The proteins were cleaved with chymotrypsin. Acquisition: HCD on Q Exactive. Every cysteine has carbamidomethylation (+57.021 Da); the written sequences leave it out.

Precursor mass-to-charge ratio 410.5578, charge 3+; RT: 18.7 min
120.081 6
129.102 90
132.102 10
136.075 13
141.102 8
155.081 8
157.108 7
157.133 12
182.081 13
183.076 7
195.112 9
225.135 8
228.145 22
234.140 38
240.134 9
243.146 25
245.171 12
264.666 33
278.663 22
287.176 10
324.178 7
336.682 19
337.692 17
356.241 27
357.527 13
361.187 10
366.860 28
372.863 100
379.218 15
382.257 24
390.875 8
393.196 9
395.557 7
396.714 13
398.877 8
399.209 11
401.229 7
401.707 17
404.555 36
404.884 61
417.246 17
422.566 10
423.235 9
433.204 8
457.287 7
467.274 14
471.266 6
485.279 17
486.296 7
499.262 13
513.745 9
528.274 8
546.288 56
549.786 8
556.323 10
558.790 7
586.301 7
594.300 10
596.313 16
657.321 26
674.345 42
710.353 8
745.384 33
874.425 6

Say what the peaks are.
132.102 → y1
228.145 → b2
234.140 → b4-H2O++
243.146 → b4++
278.663 → b5++
356.241 → b3
404.555 → parent-H2O+++
404.884 → parent-NH3+++
417.246 → y3
457.287 → a4
467.274 → b4-H2O
485.279 → b4
528.274 → y4-H2O
546.288 → y4
549.786 → b9++
556.323 → b5
657.321 → y5-NH3
674.345 → y5
745.384 → y6
874.425 → y7

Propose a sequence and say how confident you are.
RAKEAQEREL (secure)

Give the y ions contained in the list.
y1, y3, y4, y5, y6 and y7.

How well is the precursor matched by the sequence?
The m/z calculates to 410.5581, so the error is -0.7 ppm.

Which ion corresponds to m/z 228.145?
That peak, m/z 228.145, is b2: the first 2 residues (RA), charge 1+.